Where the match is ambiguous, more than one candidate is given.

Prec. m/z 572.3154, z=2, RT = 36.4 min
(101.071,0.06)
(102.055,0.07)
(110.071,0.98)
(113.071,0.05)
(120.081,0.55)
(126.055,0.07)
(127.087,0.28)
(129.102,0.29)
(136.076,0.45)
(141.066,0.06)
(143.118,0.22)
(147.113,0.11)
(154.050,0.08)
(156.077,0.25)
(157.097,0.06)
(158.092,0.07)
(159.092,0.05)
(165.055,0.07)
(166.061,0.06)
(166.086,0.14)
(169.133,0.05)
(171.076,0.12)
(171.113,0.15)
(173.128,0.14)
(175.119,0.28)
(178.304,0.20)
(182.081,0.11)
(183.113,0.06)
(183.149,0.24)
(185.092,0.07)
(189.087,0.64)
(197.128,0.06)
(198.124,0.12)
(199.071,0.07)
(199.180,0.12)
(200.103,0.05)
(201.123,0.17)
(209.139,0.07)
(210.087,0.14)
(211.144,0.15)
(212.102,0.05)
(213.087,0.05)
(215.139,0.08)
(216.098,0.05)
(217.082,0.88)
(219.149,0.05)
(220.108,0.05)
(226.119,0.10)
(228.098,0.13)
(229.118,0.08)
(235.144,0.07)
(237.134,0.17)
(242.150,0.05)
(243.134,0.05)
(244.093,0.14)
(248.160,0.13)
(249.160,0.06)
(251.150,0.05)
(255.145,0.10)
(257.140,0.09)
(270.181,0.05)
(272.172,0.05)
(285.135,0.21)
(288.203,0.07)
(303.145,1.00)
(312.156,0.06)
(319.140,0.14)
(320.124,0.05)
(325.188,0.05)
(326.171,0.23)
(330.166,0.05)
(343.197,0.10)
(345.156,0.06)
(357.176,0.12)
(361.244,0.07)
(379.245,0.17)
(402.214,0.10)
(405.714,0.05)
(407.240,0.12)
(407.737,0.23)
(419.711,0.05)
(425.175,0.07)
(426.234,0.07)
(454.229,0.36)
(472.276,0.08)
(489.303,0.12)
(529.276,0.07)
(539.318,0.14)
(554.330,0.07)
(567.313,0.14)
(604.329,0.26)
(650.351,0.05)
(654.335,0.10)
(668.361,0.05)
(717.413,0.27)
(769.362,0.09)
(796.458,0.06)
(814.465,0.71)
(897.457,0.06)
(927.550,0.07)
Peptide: SELPLDQLTK, probability 0.99
Theoretical neutral mass: 1142.6183 Da
Share of listed intensity explained: 35%
Taxon: Scylla paramamosain
Observed mass: 1142.616 Da
Peak assignments: 147.11: y1+; 248.16: y2+; 361.24: y3+; 489.30: y4+; 604.33: y5+; 717.41: y6+; 814.47: y7+; 407.74: y7++; 927.55: y8+; 217.08: b2+; 330.17: b3+; 129.10: y1-H2O+; 472.28: y4-NH3+; 796.46: y7-H2O+; 199.07: b2-H2O+; 312.16: b3-H2O+; 189.09: a2+; 325.19: internal-QLT-H2O; 326.17: internal-PLD; 343.20: internal-QLT; 357.18: internal-LDQ; 454.23: internal-PLDQ; 567.31: internal-PLDQL; 668.36: internal-PLDQLT; 101.07: immonium Q; 102.06: immonium E

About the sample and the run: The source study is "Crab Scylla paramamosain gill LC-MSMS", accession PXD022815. Biological source: Scylla paramamosain. For digestion, trypsin was used. MS instrument: Orbitrap Fusion Lumos | fragmentation: HCD.